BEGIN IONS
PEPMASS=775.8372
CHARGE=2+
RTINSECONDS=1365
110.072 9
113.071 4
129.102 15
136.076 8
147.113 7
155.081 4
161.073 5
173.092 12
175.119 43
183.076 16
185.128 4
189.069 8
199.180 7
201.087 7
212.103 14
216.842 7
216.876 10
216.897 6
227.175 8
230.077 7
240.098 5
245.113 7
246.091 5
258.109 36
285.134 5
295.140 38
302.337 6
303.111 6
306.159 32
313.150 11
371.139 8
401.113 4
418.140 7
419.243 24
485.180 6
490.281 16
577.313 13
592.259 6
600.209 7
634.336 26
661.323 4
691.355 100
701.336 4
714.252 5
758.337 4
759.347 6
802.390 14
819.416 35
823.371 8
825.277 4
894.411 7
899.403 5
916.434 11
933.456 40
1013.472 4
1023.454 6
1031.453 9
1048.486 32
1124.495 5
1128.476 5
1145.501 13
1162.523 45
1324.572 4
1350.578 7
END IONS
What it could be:
#1 EAGMNDNQGGSALMR (very strong, 99%)
Modifications: none
Elemental formula: C59H99N21O24S2
Monoisotopic mass: 1549.6613 Da
Matched intensity: 71%
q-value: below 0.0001
Source protein: Protein 21.1 (QR46_3828, A0A132NQA0)
Location: 579-593
Organism: Giardia duodenalis
Observed mass: 1549.660 Da
Order not shown by the fragments: E1-A2
Ion assignments: 691.355: y7, 1162.523: y11, 175.119: y1, 933.456: y9, 258.109: b3, 819.416: y8, 1048.486: y10, 306.159: y2, 634.336: y6, 419.243: y3, 183.076: b2-H2O, 490.281: y4, 802.390: y8-NH3, 1145.501: y11-NH3, 577.313: y5, 173.092: a2, 916.434: y9-NH3, 1031.453: y10-NH3, 189.069: internal GM, 371.139: b4-H2O, 230.077: internal ND, 418.140: internal GMND, 600.209: b6-H2O, 1350.578: y13, 201.087: b2, 303.111: internal GMN, 485.180: b5-H2O, 240.098: b3-H2O, 161.073: internal GM-CO, 246.091: internal MN, 714.252: b7-H2O, 185.128: internal AL

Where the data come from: In terms of species, the sample is from Giardia duodenalis assemblage B. Recorded for this sample: strain: WBC6; material: trophozoites; genotype: wild type (untransfected); medium: modified TYI-S-33. The digesting enzyme was trypsin. Spectra were recorded on Q Exactive HF using HCD fragmentation.